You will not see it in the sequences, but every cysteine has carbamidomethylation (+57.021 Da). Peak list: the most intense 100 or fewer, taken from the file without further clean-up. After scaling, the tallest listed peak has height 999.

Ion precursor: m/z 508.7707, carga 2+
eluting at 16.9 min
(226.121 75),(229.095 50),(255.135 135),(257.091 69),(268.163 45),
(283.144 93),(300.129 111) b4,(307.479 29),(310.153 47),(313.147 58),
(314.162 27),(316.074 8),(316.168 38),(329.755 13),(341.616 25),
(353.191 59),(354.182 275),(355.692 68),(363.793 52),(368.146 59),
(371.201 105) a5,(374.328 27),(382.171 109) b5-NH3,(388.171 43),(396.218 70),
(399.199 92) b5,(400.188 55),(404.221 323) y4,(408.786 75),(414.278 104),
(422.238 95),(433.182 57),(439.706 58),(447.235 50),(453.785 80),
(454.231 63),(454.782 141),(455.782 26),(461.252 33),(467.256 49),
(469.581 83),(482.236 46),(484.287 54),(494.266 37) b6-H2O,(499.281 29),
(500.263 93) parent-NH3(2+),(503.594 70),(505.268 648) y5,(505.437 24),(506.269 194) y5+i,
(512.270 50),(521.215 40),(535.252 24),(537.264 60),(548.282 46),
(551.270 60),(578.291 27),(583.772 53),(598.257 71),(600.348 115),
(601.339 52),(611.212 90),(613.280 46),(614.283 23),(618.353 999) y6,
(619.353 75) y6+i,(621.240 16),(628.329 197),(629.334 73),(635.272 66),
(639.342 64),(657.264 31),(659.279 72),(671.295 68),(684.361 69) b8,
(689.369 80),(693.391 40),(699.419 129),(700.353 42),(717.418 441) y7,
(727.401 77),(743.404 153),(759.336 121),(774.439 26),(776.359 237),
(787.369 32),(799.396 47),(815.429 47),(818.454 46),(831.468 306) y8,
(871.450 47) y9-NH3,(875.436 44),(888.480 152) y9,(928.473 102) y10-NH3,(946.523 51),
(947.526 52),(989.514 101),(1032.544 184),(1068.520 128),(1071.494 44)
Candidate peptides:
1. AGGNVLTASAR [99%]
PTMs: none
Molecular formula: C41H73N15O15
Theoretical neutral mass: 1015.5411 Da
Matched intensity: 41%
Cleavages seen: 7 of 10
Precursor neutral mass: 1015.527 Da

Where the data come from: Digestion of the proteins employed trypsin. Which instrument? timsTOF Pro.